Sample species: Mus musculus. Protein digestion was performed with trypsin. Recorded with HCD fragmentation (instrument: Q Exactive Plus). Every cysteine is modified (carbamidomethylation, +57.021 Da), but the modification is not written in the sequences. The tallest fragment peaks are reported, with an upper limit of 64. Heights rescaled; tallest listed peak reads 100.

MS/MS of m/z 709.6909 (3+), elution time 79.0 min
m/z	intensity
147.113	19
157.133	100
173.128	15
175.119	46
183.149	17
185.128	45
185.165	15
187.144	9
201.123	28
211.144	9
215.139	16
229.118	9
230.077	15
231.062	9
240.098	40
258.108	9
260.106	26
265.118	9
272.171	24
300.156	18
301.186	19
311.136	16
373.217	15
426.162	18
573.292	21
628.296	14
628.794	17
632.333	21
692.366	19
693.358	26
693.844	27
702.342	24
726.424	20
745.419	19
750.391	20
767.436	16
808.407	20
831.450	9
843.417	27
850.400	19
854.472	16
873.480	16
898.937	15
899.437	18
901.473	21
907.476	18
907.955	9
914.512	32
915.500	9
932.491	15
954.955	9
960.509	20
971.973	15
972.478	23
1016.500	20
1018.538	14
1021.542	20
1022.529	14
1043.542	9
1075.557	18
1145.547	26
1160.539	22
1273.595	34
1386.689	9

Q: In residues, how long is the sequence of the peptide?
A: It contains 19 residues.

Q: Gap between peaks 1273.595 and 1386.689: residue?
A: That is a gap of 113.094, so it matches leucine or isoleucine (L/I) (residue mass 113.084).

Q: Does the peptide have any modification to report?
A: Modifications to report: none.

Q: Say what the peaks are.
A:
ion	m/z
a(2)	157.133
y(1)	175.119
b(2)	185.128
internal DL-28	201.123
internal DL	229.118
internal EQ-18	240.098
internal EQ	258.108
y(2)	272.171
internal ADL	300.156
y(3)	373.217
y(5)	573.292
b(6)	628.296
y(11)-17^2+	628.794
y(12)^2+	693.844
y(6)	702.342
y(13)^2+	750.391
y(15)^2+	843.417
b(8)	854.472
y(16)-17^2+	898.937
y(16)-17^2+ iso1	899.437
y(8)	901.473
y(17)^2+	971.973
y(17)^2+ iso1	972.478
y(9)	1016.500
y(10)	1145.547
y(11)	1273.595
y(12)	1386.689

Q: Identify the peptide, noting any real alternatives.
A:
- AIEQADLLQEDAKEAETPR 99%
Likely also present: DDLNSQLQESLR, 2+, precursor 709.35. Ions: b(2) 231.062, y(5) 632.333, y(6) 745.419, y(7) 873.480, y(8) 960.509